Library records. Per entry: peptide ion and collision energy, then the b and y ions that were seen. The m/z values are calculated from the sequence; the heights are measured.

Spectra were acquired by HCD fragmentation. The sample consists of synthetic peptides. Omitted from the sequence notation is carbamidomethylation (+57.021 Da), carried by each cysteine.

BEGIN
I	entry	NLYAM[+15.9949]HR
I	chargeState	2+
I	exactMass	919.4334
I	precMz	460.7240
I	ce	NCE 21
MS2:
175.12 / 36 (y(1))
228.13 / 391 (b(2))
312.18 / 40 (y(2))
347.16 / 316 (y(5)^2)
391.20 / 150 (b(3))
403.70 / 161 (y(6)^2)
459.21 / 83 (y(3))
462.23 / 18 (b(4))
530.25 / 375 (y(4))
693.31 / 999 (y(5))
746.33 / 15 (b(6))
806.40 / 11 (y(6))
END

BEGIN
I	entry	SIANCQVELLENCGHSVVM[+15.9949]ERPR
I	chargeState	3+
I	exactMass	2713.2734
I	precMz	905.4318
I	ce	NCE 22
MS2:
201.12 / 477 (b(2))
272.16 / 193 (b(3))
352.68 / 44 (y(5)^2)
386.20 / 142 (b(4))
402.21 / 40 (y(6)^2)
495.26 / 91 (y(8)^2)
546.23 / 146 (b(5))
592.30 / 26 (y(10)^2)
672.32 / 56 (y(11)^2)
674.29 / 43 (b(6))
729.34 / 152 (y(12)^2)
773.36 / 92 (b(7))
793.86 / 354 (y(13)^2)
850.40 / 365 (y(14)^2)
902.40 / 33 (b(8))
906.95 / 440 (y(15)^2)
971.47 / 921 (y(16)^2)
1021.00 / 599 (y(17)^2)
1085.03 / 470 (y(18)^2)
1128.57 / 33 (b(10))
1165.05 / 471 (y(19)^2)
1222.06 / 565 (b(21)^2)
1222.07 / 565 (y(20)^2)
1257.59 / 999 (y(21)^2)
END

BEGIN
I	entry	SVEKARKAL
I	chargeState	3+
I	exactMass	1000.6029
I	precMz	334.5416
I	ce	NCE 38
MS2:
132.10 / 465 (y(1))
187.11 / 115 (b(2))
203.14 / 68 (y(2))
331.23 / 114 (y(3))
343.74 / 64 (y(6)^2)
487.34 / 151 (y(4))
558.37 / 999 (y(5))
686.47 / 379 (y(6))
815.51 / 191 (y(7))
END

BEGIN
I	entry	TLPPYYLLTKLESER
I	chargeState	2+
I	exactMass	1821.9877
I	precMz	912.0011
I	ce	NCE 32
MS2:
175.12 / 21 (y(1))
215.14 / 29 (b(2))
304.16 / 1 (y(2))
312.19 / 6 (b(3))
391.19 / 19 (y(3))
520.24 / 10 (y(4))
544.82 / 2 (y(9)^2)
626.35 / 9 (y(10)^2)
633.32 / 21 (y(5))
707.88 / 19 (y(11)^2)
735.37 / 5 (b(6))
756.41 / 109 (y(12)^2)
761.42 / 25 (y(6))
804.94 / 999 (y(13)^2)
861.48 / 5 (y(14)^2)
862.46 / 49 (y(7))
975.55 / 48 (y(8))
1088.63 / 39 (y(9))
1251.69 / 29 (y(10))
1414.76 / 17 (y(11))
1511.81 / 45 (y(12))
1608.86 / 16 (y(13))
END